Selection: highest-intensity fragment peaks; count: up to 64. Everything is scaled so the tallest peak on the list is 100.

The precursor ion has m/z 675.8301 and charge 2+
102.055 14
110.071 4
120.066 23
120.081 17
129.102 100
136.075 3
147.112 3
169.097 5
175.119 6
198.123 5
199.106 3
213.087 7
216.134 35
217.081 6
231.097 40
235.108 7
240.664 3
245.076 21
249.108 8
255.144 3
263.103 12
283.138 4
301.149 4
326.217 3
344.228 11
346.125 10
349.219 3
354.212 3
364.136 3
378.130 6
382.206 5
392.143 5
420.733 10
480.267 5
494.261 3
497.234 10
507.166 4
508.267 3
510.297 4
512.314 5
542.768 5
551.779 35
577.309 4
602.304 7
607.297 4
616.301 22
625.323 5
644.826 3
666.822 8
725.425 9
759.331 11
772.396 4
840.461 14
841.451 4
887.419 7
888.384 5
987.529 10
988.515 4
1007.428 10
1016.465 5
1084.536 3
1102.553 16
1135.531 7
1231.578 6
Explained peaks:
y1 +T 120.066
y2 +E 249.108
y3 +D 364.136
y10 1007.428
y11 +K 1135.531
b2 +SK 216.134
b3 +K 344.228
b5 +PA 512.314
b8 +GGV 725.425
b9 +D 840.461
b9++ 420.733
b10 +F 987.529
b10++ 494.261
b11 +D 1102.553
b11++ 551.779
b12 +E 1231.578
b12++ 616.301
y1-H2O 102.055
y2-H2O 231.097
y3-H2O 346.125
b2-H2O 198.123
b2-NH3 199.106
b3-H2O 326.217
b8-H2O++ 354.212
b11-H2O 1084.536
b11-H2O++ 542.768
b12-H2O++ 607.297
precursor-H2O++ 666.822
internal-PA 169.097
internal-DE-CO 217.081
internal-DF-CO 235.108
internal-DE 245.076
internal-DF 263.103
internal-PAGG 283.138
internal-DFD 378.130
internal-PAGGV 382.206
internal-FDE 392.143
internal-PAGGVD 497.234
immonium F 120.081
First choice: SKKPAGGVDFDET
Estimated probability: 99%
Elemental formula: C58H91N15O22; Mass error: -0.5 ppm; Bonds covered: 8 of 12; Protein: Protein PAXX (PAXX, Q9BUH6); Protein positions: 192-204; Protein's organism: Homo sapiens; Residues whose order the peaks leave open: S1-K2, P4-A5, G6-V8

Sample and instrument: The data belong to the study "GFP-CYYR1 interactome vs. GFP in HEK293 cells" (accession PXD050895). The biological material was derived from Homo sapiens. Experimental condition: strain: HEK293; material: cell lysate; extract: GFP-Trap affinity pull-down. For digestion, trypsin was used. MS2 spectra: HCD, acquired on Q Exactive HF-X.